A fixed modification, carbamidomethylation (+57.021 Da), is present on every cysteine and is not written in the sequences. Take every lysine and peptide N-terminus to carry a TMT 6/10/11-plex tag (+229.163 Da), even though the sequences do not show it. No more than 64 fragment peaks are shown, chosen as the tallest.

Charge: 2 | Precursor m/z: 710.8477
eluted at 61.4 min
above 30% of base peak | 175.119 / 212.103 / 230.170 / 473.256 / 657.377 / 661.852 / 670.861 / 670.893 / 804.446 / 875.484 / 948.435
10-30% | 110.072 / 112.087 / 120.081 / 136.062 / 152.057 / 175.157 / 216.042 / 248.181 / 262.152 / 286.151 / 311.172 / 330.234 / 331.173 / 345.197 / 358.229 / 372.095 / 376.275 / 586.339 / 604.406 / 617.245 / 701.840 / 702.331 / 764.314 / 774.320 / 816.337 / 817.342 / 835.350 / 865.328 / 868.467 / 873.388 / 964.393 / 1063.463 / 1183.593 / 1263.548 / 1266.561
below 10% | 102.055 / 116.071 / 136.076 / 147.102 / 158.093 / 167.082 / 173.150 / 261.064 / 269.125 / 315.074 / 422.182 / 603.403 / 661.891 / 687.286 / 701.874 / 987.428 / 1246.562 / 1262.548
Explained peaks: imm R-17 at 112.09, imm F at 120.08, imm Y at 136.08, y1-17 at 158.09, y1 at 175.12, imm Y(ph) at 216.04, intact tag at 230.17, y2-17 at 286.15, int AY[+79.9663] at 315.07, a1 at 330.23, b1 at 358.23, int Y[+79.9663]Q at 372.10, b2 at 473.26, b3 at 586.34, y4 at 617.25, b4 at 657.38, prec-98(2+) at 661.85, prec-18(2+) at 701.84, prec-17(2+) at 702.33, y5 at 764.31, b5 at 804.45, y6 at 835.35, b6 at 875.48, y7 at 948.44, y8 at 1063.46, b8 at 1246.56
First choice: QDIAFAY[+79.9663]QR, 0.99
Modifications: phosphorylation on Y7; Formula: C58[13C]4H95N15[15N]O20P; Precursor error: +4.1 ppm; Share of listed intensity explained: 52%; Bonds covered: 7 of 8; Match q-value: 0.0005; Protein: Annexin A2 (ANXA2, P07355); Organism: Homo sapiens; Neutral mass: 1419.681 Da; Residues the ladder does not order: Y7-Q8

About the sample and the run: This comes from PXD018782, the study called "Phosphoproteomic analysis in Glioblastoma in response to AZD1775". The sample was obtained from Homo sapiens. The sample: strain: patient-derived xenograft line GBM22; material: glioblastoma xenograft tumour tissue; health: glioblastoma; method: TMT6plex labelling. Peptides were produced with trypsin as the protease. Fragmentation type: HCD.